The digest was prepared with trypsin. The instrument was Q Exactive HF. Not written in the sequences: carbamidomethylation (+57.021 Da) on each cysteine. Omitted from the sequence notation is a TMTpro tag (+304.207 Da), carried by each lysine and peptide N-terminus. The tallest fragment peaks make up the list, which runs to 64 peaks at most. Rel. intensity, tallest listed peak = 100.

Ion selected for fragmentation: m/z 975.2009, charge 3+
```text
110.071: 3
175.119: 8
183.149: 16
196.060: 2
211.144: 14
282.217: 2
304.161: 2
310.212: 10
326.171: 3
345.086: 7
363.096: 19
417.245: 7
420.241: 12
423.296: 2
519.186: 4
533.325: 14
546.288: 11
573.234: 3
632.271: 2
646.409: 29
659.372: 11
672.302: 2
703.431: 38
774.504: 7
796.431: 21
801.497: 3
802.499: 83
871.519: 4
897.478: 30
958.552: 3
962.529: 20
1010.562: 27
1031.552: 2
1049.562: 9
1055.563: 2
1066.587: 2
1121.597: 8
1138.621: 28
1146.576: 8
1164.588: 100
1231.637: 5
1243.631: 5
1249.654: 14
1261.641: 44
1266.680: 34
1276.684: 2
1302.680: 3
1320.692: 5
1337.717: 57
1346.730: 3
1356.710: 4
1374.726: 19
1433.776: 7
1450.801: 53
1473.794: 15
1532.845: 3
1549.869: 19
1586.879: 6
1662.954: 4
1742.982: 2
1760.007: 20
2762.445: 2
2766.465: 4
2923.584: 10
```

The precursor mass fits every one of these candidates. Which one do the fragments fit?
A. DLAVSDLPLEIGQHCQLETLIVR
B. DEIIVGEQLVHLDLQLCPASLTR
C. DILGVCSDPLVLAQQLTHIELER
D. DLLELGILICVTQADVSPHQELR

C fits best. Totals of matched b and y ions: 4 for A, 2 for B, 27 for C and 5 for D.

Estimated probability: 99%
Assigned peaks: 110.071 = H immonium | 175.119 = y1 | 183.149 = int PL-CO | 211.144 = int PL | 304.161 = y2 | 310.212 = int PLV | 326.171 = int DPL | 345.086 = int CSD-H2O | 363.096 = int CSD | 417.245 = y3 | 420.241 = b1 | 423.296 = int PLVL | 533.325 = b2 | 546.288 = y4 | 646.409 = b3 | 659.372 = y5 | 703.431 = b4 | 774.504 = a5 | 796.431 = y6 | 802.499 = b5 | 897.478 = y7 | 962.529 = b6 | 1010.562 = y8 | 1031.552 = b7-H2O | 1049.562 = b7 | 1121.597 = y9-NH3 | 1138.621 = y9 | 1146.576 = b8-H2O | 1164.588 = b8 | 1243.631 = b9-H2O | 1249.654 = y10-NH3 | 1261.641 = b9 | 1266.680 = y10 | 1320.692 = y11-NH3 | 1337.717 = y11 | 1346.730 = a10 | 1356.710 = b10-H2O | 1374.726 = b10 | 1433.776 = y12-NH3 | 1450.801 = y12 | 1473.794 = b11 | 1532.845 = y13-NH3 | 1549.869 = y13 | 1586.879 = b12 | 1662.954 = y14 | 1742.982 = y15-NH3 | 1760.007 = y15 | 2923.584 = prec